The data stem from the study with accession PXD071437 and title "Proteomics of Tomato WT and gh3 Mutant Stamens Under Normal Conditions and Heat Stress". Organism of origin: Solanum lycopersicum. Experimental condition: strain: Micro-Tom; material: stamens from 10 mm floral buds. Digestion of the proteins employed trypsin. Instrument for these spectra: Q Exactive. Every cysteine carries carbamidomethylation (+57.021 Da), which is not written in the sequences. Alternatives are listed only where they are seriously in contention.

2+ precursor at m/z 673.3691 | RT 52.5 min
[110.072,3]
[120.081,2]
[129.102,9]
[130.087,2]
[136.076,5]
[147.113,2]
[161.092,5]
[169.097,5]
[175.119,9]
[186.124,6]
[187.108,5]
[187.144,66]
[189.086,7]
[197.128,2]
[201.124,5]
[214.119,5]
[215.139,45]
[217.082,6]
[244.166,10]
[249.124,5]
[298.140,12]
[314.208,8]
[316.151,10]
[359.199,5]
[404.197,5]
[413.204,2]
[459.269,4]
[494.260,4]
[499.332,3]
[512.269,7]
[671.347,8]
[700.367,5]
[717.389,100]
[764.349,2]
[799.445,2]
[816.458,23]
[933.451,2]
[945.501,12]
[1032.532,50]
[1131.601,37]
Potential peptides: {"TIVSEVPSSSIAR": "99%"}
Modified residues: none; Monoisotopic mass: 1344.7249 Da; Cleavages seen: 6 of 12; Source protein: Cullin-associated NEDD8-dissociated protein 1 (A0A3Q7F9Q3); Position in protein: 110-122; Organism: Solanum lycopersicum; Precursor neutral mass: 1344.724 Da; Residues whose order the peaks leave open: T1-I2, P7-A12
Peaks accounted for: y1 = 175.119; y7 = 717.389; y7 2+ = 359.199; y8 = 816.458; y9 = 945.501; y10 = 1032.532; y11 = 1131.601; b2 = 215.139; b3 = 314.208; y7-NH3 = 700.367; b2-H2O = 197.128; b5-H2O = 512.269; a2 = 187.144; internal-VS-H2O = 169.097; internal-VS = 187.108; internal-SE-CO = 189.086; internal-SI = 201.124; internal-SE = 217.082; internal-VSE-H2O = 298.140; internal-VSE = 316.151; internal-SEVP = 413.204